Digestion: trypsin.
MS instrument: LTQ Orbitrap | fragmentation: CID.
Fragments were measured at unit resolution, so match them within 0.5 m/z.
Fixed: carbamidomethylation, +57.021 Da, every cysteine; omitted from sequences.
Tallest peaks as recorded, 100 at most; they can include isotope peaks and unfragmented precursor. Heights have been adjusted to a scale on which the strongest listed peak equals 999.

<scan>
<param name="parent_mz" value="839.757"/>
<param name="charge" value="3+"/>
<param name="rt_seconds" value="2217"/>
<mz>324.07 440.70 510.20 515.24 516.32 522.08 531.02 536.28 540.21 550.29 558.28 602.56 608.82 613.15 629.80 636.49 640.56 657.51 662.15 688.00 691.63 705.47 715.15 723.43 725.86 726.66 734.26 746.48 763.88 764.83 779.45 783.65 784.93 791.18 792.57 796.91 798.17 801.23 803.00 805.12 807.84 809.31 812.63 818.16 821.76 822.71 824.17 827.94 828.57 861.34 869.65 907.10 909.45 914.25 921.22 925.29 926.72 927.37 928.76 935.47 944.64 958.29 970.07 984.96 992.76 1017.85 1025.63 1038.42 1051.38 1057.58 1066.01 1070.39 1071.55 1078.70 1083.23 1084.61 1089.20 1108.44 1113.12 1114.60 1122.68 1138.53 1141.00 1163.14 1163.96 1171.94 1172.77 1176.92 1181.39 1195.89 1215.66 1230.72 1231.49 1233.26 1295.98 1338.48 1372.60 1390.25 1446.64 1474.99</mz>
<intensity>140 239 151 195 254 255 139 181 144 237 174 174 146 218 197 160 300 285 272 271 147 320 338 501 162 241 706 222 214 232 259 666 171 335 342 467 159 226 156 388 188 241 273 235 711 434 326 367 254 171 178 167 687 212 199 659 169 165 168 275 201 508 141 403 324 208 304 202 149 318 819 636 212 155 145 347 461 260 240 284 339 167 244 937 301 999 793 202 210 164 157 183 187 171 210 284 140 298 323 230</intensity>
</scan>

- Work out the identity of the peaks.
  515.24  y4
1070.39  y9
657.51  y11²⁺ +NE
715.15  y12²⁺ +D
925.29  y15²⁺ +AWY
1089.20  y18²⁺ +KTV
1138.53  y19²⁺ +V
926.72  b8
798.17  b13²⁺
958.29  b16²⁺ +SYA
1066.01  b18²⁺ +SQ
1122.68  b19²⁺ +L
1171.94  b20²⁺ +V

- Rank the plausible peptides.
  QLVKTVAWYDNEM[Oxidation]SYASQLVR 0.99

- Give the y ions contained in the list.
  y4, y9, y11, y12, y15, y18 and y19.

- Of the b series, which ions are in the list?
  b8, b13, b16, b18, b19 and b20.